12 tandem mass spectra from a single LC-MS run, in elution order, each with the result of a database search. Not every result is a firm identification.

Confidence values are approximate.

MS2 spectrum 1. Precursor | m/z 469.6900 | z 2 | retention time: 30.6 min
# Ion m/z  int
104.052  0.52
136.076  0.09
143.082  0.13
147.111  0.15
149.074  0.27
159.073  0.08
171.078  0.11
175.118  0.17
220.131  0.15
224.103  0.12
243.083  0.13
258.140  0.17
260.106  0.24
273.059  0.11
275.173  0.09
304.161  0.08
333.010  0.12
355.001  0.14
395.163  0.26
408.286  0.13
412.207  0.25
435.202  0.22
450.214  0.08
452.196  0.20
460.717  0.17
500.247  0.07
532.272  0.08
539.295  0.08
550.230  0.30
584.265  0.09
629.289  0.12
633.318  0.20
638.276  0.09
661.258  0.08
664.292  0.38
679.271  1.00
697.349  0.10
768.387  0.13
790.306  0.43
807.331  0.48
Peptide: MQEDMER (0.99)
Interpreted peaks:
104.052 immonium M
175.118 y1
243.083 b2-17
260.106 b2
304.161 y2
395.163 y6-18^2
435.202 y3
550.230 y4
661.258 y5-18
679.271 y5
790.306 y6-17
807.331 y6

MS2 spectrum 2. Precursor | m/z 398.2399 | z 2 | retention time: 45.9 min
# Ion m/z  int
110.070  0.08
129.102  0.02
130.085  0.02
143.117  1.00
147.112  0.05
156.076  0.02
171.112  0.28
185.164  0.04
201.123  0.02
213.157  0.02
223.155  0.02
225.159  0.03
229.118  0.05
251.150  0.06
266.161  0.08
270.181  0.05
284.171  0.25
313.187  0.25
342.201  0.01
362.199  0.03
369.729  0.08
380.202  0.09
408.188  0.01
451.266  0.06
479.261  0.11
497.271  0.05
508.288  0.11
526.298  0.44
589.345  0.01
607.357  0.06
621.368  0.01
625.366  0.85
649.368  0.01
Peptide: GLVELHK (0.80)
Interpreted peaks:
110.070 immonium H
129.102 y1-18
130.085 y1-17
143.117 a2
147.112 y1
171.112 b2
185.164 int. LV-28
201.123 int. VE-28
213.157 int. LV
223.155 int. LH-28
229.118 int. VE
251.150 int. LH
266.161 y2-18
270.181 b3
284.171 y2
313.187 y5^2
342.201 int. LVE
369.729 y6^2
479.261 int. VELH
508.288 y4-18
526.298 y4
607.357 y5-18
621.368 a6
625.366 y5
649.368 b6

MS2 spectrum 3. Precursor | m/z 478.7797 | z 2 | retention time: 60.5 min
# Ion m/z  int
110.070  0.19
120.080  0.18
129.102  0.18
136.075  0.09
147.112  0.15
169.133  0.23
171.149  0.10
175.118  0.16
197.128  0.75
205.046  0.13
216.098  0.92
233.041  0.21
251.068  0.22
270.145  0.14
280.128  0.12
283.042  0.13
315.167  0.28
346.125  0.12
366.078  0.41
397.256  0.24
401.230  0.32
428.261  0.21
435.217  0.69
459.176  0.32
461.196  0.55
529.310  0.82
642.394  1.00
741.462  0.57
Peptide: TNVLTVGPR (0.90)
Interpreted peaks:
175.118 y1
216.098 b2
315.167 b3
428.261 y4
529.310 y5
642.394 y6
741.462 y7

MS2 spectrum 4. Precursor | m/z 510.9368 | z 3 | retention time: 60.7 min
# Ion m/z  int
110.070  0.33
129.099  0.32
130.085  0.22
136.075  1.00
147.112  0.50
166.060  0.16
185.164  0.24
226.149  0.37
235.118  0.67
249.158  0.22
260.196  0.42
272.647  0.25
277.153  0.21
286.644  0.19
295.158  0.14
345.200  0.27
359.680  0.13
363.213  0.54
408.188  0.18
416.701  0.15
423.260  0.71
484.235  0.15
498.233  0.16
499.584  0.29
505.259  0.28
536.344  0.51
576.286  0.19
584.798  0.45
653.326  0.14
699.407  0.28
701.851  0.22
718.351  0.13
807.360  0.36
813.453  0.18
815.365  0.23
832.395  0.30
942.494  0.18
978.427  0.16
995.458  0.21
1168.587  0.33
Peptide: KPHPEENYIYLK (0.99)
Interpreted peaks:
110.070 immonium H
130.085 y1-17
136.075 immonium Y
147.112 y1
235.118 int. PH
249.158 int. YI-28
260.196 y2
277.153 int. YI
286.644 b5-17^2
295.158 b5^2
345.200 b3-18
359.680 b6^2
363.213 b3
408.188 b7-17^2
416.701 b7^2
423.260 y3
498.233 b8^2
505.259 precursor-17^3
536.344 y4
576.286 y9-17^2
584.798 y9^2
653.326 y10^2
699.407 y5
701.851 y11^2
718.351 b6
813.453 y6
815.365 b7-17
832.395 b7
942.494 y7
978.427 b8-17
995.458 b8
1168.587 y9

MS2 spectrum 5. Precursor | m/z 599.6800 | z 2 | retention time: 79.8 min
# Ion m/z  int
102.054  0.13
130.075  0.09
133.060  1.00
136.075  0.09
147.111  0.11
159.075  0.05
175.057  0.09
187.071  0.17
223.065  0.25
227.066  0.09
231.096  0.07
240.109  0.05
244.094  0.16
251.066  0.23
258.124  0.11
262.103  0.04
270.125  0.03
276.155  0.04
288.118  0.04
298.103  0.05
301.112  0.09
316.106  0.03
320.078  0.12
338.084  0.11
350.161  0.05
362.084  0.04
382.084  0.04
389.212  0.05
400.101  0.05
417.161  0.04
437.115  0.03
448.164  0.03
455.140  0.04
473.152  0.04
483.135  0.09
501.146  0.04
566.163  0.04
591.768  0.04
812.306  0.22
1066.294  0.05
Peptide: TC(+45.99)SYC(+45.99)TEGEN (0.85)
Interpreted peaks:
102.054 immonium E
133.060 y1
136.075 immonium Y
159.075 int. EG-28
187.071 int. EG
231.096 int. TE
244.094 y2-18
262.103 y2
288.118 int. TEG
301.112 y3-18
320.078 b3-18
338.084 b3
400.101 int. C(+45.99)SY
417.161 int. TEGE
437.115 int. C(+45.99)TEG
448.164 y4
473.152 a4
483.135 b4-18
501.146 b4
1066.294 b9

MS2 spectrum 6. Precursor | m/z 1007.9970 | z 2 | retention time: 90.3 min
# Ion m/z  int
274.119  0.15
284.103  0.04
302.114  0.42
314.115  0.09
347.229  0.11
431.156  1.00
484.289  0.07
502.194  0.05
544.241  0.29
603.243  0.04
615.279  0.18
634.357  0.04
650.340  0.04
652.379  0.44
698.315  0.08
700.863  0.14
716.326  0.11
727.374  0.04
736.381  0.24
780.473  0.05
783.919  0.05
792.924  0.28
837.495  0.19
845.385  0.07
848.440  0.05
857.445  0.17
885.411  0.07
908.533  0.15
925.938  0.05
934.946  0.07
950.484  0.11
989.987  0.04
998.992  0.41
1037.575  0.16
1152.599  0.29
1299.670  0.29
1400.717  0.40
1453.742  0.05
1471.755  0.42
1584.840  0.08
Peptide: DWEIATFDEAGKPAHTVK (0.99)
Interpreted peaks:
274.119 a2
284.103 b2-18
302.114 b2
347.229 y3
431.156 b3
484.289 y4
544.241 b4
615.279 b5
650.340 y12^2
652.379 y6
698.315 b6-18
700.863 y13^2
716.326 b6
727.374 y14-18^2
736.381 y14^2
780.473 y7
783.919 y15-18^2
792.924 y15^2
837.495 y8
845.385 b7-18
848.440 y16-18^2
857.445 y16^2
885.411 b16^2
908.533 y9
925.938 b17-18^2
934.946 b17^2
950.484 y17^2
998.992 precursor-18^2
1037.575 y10
1152.599 y11
1299.670 y12
1400.717 y13
1453.742 y14-18
1471.755 y14
1584.840 y15

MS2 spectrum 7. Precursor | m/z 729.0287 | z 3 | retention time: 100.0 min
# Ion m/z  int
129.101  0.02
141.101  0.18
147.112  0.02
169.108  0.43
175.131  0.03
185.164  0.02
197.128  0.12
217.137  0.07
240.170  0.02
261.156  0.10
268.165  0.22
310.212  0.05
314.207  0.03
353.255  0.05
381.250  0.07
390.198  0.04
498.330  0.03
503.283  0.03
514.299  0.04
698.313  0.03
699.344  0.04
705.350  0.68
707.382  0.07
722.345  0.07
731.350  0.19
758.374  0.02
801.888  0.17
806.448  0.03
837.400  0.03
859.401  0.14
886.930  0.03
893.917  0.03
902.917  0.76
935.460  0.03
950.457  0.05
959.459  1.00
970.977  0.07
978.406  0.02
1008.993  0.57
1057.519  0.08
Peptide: no reliable match

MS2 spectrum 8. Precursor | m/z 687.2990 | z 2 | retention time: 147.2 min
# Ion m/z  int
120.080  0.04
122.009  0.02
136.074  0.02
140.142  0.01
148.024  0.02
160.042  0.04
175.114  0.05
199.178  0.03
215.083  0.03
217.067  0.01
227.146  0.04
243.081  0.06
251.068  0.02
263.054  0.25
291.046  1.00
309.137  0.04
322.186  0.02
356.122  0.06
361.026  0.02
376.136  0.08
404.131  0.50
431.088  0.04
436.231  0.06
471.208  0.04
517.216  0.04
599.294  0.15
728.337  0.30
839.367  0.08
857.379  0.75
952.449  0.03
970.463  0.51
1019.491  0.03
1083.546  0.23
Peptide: no peptide assigned

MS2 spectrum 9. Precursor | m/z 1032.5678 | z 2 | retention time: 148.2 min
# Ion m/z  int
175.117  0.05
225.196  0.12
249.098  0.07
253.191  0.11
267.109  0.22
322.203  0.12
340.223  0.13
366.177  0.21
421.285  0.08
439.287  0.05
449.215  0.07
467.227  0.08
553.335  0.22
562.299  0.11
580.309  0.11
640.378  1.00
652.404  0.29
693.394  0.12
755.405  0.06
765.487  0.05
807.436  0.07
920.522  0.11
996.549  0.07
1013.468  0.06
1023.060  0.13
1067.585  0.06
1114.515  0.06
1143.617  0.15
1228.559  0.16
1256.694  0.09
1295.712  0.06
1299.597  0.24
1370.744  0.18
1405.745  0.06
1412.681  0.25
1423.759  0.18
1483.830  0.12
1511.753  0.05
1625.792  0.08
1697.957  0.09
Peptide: no reliable match

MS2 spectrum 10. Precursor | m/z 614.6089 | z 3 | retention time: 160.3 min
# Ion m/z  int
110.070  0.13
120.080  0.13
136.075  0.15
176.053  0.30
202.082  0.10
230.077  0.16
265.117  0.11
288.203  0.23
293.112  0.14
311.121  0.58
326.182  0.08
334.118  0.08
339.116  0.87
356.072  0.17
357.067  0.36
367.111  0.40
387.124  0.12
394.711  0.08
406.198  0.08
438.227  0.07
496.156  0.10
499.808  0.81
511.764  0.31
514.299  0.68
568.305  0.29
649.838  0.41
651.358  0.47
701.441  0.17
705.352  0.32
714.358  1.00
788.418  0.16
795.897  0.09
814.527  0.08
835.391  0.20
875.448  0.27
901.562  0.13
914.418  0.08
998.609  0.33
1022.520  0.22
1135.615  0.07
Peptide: unassigned

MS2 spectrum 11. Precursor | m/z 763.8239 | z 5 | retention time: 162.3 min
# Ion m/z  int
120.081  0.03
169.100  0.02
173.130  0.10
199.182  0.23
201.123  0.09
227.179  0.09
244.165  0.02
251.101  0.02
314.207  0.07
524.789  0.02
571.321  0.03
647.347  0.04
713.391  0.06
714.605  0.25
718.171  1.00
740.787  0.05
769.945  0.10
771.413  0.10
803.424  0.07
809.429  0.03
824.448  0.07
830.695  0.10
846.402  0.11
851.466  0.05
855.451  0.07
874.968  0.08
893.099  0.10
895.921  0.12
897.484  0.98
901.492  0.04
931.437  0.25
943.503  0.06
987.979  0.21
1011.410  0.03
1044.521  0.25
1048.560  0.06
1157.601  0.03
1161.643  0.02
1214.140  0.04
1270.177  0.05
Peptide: unidentified

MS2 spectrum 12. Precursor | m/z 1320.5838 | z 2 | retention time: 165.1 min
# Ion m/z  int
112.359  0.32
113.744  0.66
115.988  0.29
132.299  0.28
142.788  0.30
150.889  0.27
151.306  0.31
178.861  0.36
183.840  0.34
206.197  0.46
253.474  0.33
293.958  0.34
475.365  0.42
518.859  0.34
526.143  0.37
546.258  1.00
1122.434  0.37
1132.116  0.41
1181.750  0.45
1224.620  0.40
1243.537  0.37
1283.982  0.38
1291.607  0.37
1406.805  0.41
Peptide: none found

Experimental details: Sampled organism(s): Heligmosomoides polygyrus bakeri. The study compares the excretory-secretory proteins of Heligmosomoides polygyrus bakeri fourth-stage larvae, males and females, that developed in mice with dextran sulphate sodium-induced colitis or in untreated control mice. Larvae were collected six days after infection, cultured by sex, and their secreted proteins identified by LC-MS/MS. L4 larvae collected 6 days post infection, cultured in vitro by sex; excretory-secretory proteins trypsin digested; LC-MS/MS on LTQ Orbitrap Elite (HCD); Mascot search against NCBInr Nematoda. Recorded for this sample: material: excretory-secretory products; time: L4 stage (6 days post infection). The proteins were cleaved with trypsin. The data come from LTQ Orbitrap Elite.